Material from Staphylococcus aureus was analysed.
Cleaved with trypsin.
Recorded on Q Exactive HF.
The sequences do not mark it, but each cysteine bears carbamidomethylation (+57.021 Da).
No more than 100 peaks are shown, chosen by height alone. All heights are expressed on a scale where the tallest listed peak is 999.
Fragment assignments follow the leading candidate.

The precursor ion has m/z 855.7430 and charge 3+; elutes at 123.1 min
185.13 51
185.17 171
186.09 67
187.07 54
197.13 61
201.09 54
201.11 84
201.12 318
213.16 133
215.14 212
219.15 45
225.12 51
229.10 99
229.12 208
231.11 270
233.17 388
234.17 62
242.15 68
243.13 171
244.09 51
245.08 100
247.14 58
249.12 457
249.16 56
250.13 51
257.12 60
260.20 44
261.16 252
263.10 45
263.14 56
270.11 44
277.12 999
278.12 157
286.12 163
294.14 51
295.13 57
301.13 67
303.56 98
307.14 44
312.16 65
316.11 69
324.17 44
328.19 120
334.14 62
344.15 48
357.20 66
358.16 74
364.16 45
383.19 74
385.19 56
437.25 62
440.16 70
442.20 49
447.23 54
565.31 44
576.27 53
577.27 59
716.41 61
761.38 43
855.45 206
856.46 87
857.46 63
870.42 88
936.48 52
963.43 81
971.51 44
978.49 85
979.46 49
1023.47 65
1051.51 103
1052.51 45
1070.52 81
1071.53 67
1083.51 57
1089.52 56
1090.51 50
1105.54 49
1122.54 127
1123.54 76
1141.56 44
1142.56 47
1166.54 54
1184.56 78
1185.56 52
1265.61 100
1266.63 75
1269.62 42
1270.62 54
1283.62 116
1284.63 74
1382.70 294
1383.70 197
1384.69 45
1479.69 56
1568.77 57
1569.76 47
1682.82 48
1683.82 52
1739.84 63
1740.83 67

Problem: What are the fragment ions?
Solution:
| m/z | ion |
|---|---|
| 295.13 | y2 +EF |
| 442.20 | y3 +F |
| 261.16 | b2 +LF |
| 447.23 | b4 +AD |
| 576.27 | b5 +E |
| 1083.51 | b10 |
| 1184.56 | b11 +T |
| 1283.62 | b12 +V |
| 1382.70 | b13 +V |
| 1568.77 | b14 +W |
| 1682.82 | b15 +N |
| 1739.84 | b16 +G |
| 870.42 | b16++ |
| 277.12 | y2-H2O |
| 1166.54 | b11-H2O |
| 1265.61 | b12-H2O |
| 233.17 | a2 |
| 286.12 | internal GPM |
| 316.11 | internal ADE |
| 334.14 | internal FAD |
| 358.16 | internal DEL |
| 385.19 | internal PMGV |
| 437.25 | internal HTVV |
| 234.17 | a2 iso1 |
| 278.12 | y2-H2O iso1 |
| 1185.56 | b11 iso1 |
| 1284.63 | b12 iso1 |
| 1383.70 | b13 iso1 |
| 1569.76 | b14 iso1 |
| 1683.82 | b15 iso1 |
| 1740.83 | b16 iso1 |

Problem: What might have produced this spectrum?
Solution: LFADELEGAHTVVWNGPMGVFEF [99%]

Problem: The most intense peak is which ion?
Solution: Peak m/z 277.12 -> y2-H2O: the last 2 residues (EF), charge 1+ after loss of water.

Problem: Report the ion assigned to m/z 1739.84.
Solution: mz=1739.84; ion=b16; description=the first 16 residues (LFADELEGAHTVVWNG), charge 1+

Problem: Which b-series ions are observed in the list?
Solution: b2, b4, b5, b10, b11, b12, b13, b14, b15 and b16.